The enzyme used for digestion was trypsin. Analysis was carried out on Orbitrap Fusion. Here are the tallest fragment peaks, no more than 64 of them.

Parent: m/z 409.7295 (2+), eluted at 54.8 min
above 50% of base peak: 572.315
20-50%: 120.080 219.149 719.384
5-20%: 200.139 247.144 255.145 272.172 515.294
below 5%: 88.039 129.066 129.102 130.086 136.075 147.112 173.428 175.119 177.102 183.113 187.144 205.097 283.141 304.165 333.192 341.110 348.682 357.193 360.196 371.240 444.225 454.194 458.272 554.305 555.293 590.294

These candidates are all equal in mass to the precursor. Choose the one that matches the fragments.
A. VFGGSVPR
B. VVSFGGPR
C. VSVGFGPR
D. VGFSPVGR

Choice A (VFGGSVPR).

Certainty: very strong, 99%
Identified fragments: {"120.080": "immonium F", "175.119": "y1", "177.102": "FG-CO internal", "205.097": "FG internal", "219.149": "a2", "247.144": "b2", "255.145": "y2-NH3", "272.172": "y2", "304.165": "b3", "360.196": "y7^2", "371.240": "y3", "458.272": "y4", "515.294": "y5", "554.305": "y6-H2O", "555.293": "y6-NH3", "572.315": "y6", "719.384": "y7"}